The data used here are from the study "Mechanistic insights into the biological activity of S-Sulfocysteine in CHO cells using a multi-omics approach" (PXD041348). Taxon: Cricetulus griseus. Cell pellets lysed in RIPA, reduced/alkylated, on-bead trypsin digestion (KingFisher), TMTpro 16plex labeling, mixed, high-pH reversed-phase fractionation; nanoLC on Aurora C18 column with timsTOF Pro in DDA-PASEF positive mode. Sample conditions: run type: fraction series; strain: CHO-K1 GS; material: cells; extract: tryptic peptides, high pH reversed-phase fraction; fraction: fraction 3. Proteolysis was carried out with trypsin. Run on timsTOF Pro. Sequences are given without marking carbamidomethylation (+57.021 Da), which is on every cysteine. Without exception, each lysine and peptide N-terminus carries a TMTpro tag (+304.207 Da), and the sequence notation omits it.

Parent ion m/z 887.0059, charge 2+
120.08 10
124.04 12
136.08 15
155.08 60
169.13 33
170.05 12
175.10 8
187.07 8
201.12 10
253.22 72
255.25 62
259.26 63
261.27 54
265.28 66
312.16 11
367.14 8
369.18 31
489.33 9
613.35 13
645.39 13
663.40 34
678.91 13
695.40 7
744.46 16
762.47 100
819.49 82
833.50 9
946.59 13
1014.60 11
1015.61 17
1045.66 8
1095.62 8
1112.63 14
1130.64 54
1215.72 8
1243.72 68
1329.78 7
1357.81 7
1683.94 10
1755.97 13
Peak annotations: b2 489.33 | b4 663.40 | b5 762.47 | b6 819.49 | b8 1015.61 | b9 1130.64 | b10 1243.72 | y2-NH3 187.07 | b4-H2O 645.39 | b5-H2O 744.46 | b9-H2O 1112.63 | a10 1215.72 | int GPVD 369.18
Ranking: {"ALSSVGPVDLLVNNA": "almost certain, 99%"}
Mods: only the fixed ones
Molecular formula: C72[13C]7H134N18[15N]2O25
Monoisotopic mass: 1772.0005 Da
Mass error: -1.8 ppm
Intensity explained: 43%
Backbone bonds with an ion: 7 of 14
Observed mass: 1771.997 Da
Specificity: one end was not made by the enzyme
Order taken from the database: A1-L2, P7-V8, L11-A15